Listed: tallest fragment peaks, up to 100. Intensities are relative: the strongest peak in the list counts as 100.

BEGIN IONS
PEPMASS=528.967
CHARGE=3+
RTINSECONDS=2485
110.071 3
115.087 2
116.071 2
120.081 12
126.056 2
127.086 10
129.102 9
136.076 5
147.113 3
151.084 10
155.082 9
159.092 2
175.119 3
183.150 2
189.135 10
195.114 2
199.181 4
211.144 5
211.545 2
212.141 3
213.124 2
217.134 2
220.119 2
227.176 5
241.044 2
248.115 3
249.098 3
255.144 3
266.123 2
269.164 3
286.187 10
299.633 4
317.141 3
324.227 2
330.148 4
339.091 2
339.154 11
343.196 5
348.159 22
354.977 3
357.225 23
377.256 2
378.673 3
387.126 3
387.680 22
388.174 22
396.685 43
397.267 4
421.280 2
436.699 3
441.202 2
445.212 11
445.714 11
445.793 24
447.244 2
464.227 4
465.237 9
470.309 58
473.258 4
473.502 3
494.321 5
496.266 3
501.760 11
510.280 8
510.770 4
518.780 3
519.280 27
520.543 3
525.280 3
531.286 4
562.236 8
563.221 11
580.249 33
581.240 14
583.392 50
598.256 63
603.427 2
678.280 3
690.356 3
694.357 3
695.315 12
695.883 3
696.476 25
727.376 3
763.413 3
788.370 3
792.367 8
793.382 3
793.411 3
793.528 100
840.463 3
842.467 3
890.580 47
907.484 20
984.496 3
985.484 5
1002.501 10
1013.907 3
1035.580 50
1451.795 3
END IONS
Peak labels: 110.071 is H immonium, 127.086 is internal GP-CO, 155.082 is internal GP, 183.150 is internal PL-CO, 189.135 is y1+, 195.114 is internal PP, 199.181 is internal LL-CO, 211.144 is internal PL, 227.176 is internal LL, 248.115 is b2-H2O+, 249.098 is b2-NH3+, 266.123 is b2+, 269.164 is y2-NH3+, 286.187 is y2+, 299.633 is b6++, 324.227 is internal PLL, 339.154 is b7-H2O++, 348.159 is b7++, 357.225 is y3+, 387.680 is b8-H2O++, 388.174 is b8-NH3++, 396.685 is b8++, 397.267 is y7++, 421.280 is internal PPLL, 436.699 is b9-NH3++, 445.212 is b9++, 445.714 is b9++ isotope, 445.793 is y8++, 470.309 is y4+, 494.321 is y9++, 580.249 is b6-H2O+, 583.392 is y5+, 598.256 is b6+, 678.280 is b7-NH3+, 695.315 is b7+, 696.476 is y6+, 792.367 is b8+, 793.528 is y7+, 890.580 is y8+, 984.496 is b10-H2O+, 1002.501 is b10+
Ranked matches:
1. QHSSTGPPPLLLAPR(+14.02) - 99%
Share of listed intensity explained: 68%
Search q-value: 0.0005
From protein: Transcriptional repressor p66-alpha (GATAD2A, Q86YP4)
Protein's organism: Homo sapiens
Neutral mass: 1583.879 Da

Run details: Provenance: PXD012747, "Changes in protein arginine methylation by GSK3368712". The sample derives from Homo sapiens. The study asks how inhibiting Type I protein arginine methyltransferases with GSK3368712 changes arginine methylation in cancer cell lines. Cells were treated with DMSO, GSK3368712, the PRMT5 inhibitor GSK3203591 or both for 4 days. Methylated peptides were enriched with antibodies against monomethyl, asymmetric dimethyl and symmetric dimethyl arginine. The digesting enzyme was trypsin. Fragmentation by HCD.